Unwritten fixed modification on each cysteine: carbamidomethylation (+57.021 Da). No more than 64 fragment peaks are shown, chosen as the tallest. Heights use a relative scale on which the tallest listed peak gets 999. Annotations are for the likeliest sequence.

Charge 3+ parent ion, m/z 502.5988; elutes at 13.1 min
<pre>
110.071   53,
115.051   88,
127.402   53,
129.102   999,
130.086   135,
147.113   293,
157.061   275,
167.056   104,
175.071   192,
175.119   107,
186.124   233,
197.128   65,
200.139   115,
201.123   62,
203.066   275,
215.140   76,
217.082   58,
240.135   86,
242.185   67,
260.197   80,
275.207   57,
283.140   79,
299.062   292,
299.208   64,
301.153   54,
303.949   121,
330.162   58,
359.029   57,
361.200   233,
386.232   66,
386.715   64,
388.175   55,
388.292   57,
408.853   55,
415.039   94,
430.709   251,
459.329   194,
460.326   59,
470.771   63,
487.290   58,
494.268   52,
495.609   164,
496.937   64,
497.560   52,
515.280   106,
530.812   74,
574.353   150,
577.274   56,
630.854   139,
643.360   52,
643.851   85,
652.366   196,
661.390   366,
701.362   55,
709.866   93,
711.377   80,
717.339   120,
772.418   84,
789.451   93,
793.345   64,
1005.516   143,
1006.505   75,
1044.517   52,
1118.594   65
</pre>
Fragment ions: y1 +K (147.113), y2 +L (260.197), y3 +K (388.292), y4 +A (459.329), y5 +D (574.353), y6 +S (661.390), y7 +Q (789.451), y9 +SE (1005.516), y10 +I (1118.594), y12^2+ +GK (652.366), y13^2+ +D (709.866), b2 +SD (203.066), b4 +GK (388.175), b7 +ISE (717.339), y1-H2O (129.102), y1-NH3 (130.086), y2-H2O (242.185), y7-NH3 (772.418), y7-NH3^2+ (386.715), y9-H2O^2+ (494.268), y12-H2O^2+ (643.360), y12-NH3^2+ (643.851), y13-NH3^2+ (701.362), a2 (175.071), internal-GKI (299.208), internal-DGK (301.153)
Candidate: SDGKISEQSDAKLK, probability 99%
Chemical formula: C62H108N18O25
Monoisotopic mass: 1504.7733 Da
Precursor mass error: +0.8 ppm
Share of listed intensity explained: 51%
Backbone bonds with an ion: 11 of 13
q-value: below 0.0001
Protein match: ATP synthase F(1) complex subunit alpha, mitochondrial (Atp5f1a, Q03265)
Species: Mus musculus
Precursor neutral mass: 1504.775 Da

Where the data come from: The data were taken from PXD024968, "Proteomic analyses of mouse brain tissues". Taxon: Mus musculus. Proteins were cut into peptides with trypsin. Acquisition: HCD on Q Exactive HF.